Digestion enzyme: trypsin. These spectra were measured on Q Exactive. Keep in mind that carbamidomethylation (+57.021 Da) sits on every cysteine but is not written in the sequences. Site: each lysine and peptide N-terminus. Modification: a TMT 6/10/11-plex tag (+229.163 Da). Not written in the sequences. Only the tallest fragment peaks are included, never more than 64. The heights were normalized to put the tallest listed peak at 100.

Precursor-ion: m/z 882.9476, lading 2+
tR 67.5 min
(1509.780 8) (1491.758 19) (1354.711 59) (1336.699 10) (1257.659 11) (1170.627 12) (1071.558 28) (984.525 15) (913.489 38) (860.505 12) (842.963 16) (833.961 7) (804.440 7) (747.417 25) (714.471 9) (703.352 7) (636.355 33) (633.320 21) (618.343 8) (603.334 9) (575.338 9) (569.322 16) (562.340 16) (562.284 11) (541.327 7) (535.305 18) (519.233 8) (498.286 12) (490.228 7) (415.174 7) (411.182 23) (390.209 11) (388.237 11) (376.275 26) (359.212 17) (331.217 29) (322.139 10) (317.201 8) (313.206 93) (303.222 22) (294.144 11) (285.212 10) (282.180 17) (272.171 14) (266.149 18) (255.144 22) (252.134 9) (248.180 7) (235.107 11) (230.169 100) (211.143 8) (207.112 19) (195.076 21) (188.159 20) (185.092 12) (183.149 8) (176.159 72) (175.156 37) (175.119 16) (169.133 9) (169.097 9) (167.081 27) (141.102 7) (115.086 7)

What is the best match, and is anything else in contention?
T[Phospho]PSVSAPLALSCPR (confidence 99%)

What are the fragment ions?
* 175.119 = y1
* 272.171 = y2
* 519.233 = y4
* 703.352 = y6
* 913.489 = y8
* 984.525 = y9
* 1071.558 = y10
* 1170.627 = y11
* 1257.659 = y12
* 1354.711 = y13
* 411.182 = b1
* 255.144 = y2-NH3
* 415.174 = y3-NH3
* 1336.699 = y13-H2O
* 490.228 = b2-H2O
* 833.961 = precursor-H3PO4^2
* 282.180 = internal APL
* 230.169 = intact tag

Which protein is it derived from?
LIM domain-containing protein 1 (LIMD1, Q9UGP4), residues 294 to 307.